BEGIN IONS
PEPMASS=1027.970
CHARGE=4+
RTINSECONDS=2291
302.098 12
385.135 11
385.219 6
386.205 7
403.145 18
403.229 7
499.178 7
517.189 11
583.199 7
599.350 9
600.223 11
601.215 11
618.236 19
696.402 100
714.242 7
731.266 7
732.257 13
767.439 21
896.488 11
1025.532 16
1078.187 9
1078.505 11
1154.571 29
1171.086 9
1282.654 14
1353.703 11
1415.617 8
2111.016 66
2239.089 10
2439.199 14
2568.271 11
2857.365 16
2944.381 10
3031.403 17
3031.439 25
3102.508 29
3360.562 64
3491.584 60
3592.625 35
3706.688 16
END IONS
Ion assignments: {"b3": 302.098, "b4-H2O": 385.135, "y3-H2O": 385.219, "y3-NH3": 386.205, "b4": 403.145, "y3": 403.229, "b5-H2O": 499.178, "b5": 517.189, "y5": 599.350, "b6-H2O": 600.223, "b6-NH3": 601.215, "b6": 618.236, "y6": 696.402, "b7-H2O": 731.266, "b7-NH3": 732.257, "y7": 767.439, "y8": 896.488, "y9": 1025.532, "y10": 1154.571, "y11": 1282.654, "y12": 1353.703, "y19": 2111.016, "y20": 2239.089, "y22": 2439.199, "y23": 2568.271, "y26": 2857.365, "y27": 2944.381, "y28": 3031.439, "y29": 3102.508, "y31": 3360.562, "y32": 3491.584, "y33": 3592.625, "b35": 3706.688}
Peptide: ADDTNTMEEASSSTTEVTKPEESSEVAKEEEAPPVQQK (prob. 99%)
Mods: none
Calculated mass: 4107.8438 Da
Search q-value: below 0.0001
Organism: Sordaria macrospora
Precursor neutral mass: 4107.851 Da

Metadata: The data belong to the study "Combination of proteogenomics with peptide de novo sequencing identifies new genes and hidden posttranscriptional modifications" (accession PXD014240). Derived from Sordaria macrospora. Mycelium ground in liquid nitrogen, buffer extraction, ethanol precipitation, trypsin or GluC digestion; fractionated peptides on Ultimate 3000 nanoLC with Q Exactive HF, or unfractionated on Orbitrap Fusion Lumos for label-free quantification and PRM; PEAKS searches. Sample conditions: strain: R19027 (wild type); genotype: wild type; genome: PRJNA391581; material: mycelium; time: 7 days; medium: BMM liquid medium; method: trypsin digestion, pH 8. Digestion: trypsin.